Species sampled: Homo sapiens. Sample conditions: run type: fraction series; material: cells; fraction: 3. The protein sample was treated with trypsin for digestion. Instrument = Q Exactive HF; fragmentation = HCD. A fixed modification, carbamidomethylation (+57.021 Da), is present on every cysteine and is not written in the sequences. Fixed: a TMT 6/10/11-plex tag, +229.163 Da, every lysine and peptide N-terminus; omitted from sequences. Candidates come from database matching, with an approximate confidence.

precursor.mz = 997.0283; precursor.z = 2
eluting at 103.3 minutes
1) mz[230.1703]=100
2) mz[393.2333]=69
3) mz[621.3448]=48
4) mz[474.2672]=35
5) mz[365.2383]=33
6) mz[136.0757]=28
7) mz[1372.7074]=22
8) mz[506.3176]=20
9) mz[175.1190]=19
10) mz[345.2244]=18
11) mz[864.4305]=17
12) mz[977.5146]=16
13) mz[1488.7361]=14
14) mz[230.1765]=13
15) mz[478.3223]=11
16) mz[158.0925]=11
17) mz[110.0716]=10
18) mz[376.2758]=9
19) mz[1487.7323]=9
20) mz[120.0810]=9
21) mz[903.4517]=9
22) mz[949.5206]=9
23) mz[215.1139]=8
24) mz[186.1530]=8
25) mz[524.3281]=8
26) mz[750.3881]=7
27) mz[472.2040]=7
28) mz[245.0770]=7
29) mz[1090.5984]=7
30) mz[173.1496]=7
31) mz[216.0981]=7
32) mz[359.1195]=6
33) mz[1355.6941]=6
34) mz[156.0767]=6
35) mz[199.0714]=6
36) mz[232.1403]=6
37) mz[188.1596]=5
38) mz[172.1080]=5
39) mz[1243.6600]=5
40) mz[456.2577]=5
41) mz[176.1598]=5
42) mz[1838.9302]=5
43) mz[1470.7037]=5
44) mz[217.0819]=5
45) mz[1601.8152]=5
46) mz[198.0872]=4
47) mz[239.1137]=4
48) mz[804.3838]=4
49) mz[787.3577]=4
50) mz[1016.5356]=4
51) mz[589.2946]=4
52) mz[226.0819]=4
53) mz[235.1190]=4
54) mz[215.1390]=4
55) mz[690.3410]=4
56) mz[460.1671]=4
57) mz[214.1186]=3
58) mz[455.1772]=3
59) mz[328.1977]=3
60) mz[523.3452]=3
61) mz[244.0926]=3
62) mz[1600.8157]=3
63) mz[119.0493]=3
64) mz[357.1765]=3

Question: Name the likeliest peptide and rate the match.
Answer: YIN[Deamidated]ENLIVNTDELGR (prob. 0.99)

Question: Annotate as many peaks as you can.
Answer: 175.1190 -> y1; 232.1403 -> y2; 345.2244 -> y3; 474.2672 -> y4; 589.2946 -> y5; 690.3410 -> y6; 804.3838 -> y7; 903.4517 -> y8; 1016.5356 -> y9; 1243.6600 -> y11; 1372.7074 -> y12; 1487.7323 -> y13; 1600.8157 -> y14; 393.2333 -> b1; 506.3176 -> b2; 621.3448 -> b3; 750.3881 -> b4; 864.4305 -> b5; 977.5146 -> b6; 1090.5984 -> b7; 158.0925 -> y1-NH3; 215.1139 -> y2-NH3; 328.1977 -> y3-NH3; 456.2577 -> y4-H2O; 787.3577 -> y7-NH3; 1470.7037 -> y13-NH3; 365.2383 -> a1; 478.3223 -> a2; 949.5206 -> a6; 198.0872 -> internal NT-H2O; 199.0714 -> internal TD-H2O; 214.1186 -> internal VN; 216.0981 -> internal NT; 217.0819 -> internal TD; 226.0819 -> internal EN-H2O; 244.0926 -> internal EN; 245.0770 -> internal N[Deamidated]E; 357.1765 -> internal ENL; 359.1195 -> internal N[Deamidated]EN; 460.1671 -> internal NTDE; 472.2040 -> internal IN[Deamidated]EN; 136.0757 -> immonium Y; 230.1703 -> tag ion; 1488.7361 -> y13 M+1; 1601.8152 -> y14 M+1

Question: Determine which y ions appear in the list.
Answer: y1, y2, y3, y4, y5, y6, y7, y8, y9, y11, y12, y13 and y14.

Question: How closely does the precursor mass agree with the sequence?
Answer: From the calculated m/z, 997.0256, an error of +2.7 ppm follows.

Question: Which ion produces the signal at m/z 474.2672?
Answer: m/z 474.2672 = y4; the last 4 residues (ELGR), charge 1+.

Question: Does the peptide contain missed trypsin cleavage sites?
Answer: None were missed.